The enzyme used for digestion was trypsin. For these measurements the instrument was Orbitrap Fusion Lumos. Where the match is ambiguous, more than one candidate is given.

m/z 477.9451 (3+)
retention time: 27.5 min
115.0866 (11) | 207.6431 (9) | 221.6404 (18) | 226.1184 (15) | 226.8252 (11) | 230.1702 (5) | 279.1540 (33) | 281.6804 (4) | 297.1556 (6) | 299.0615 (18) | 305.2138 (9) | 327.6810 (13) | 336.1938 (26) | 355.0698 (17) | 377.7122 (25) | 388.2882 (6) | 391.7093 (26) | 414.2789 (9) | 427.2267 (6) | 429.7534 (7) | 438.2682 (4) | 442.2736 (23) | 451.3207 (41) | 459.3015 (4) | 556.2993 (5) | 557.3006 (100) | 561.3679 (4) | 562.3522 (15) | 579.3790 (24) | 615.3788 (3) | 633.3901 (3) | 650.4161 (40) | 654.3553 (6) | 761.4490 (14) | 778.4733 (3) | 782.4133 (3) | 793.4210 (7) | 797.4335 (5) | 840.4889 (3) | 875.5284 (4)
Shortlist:
1. [TMTpro]-HDPQAQK[TMTpro] 0.99
Modifications: a TMTpro tag on the N-terminus and a TMTpro tag on K7
Formula: C50[13C]14H104N14[15N]4O18
Backbone bonds with an ion: 6 of 6
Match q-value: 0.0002
Observed mass: 1430.813 Da
Fragment annotation: 451.3207 y1, 579.3790 y2, 650.4161 y3, 778.4733 y4, 875.5284 y5, 438.2682 y5^2+, 442.2736 b1, 221.6404 b1^2+, 557.3006 b2, 279.1540 b2^2+, 654.3553 b3, 327.6810 b3^2+, 782.4133 b4, 391.7093 b4^2+, 427.2267 b5^2+, 561.3679 y2-H2O, 562.3522 y2-NH3, 281.6804 y2-NH3^2+, 633.3901 y3-NH3, 761.4490 y4-NH3, 429.7534 y5-NH3^2+, 414.2789 a1, 226.1184 internal PQ, 297.1556 internal PQA, 305.2138 intact tag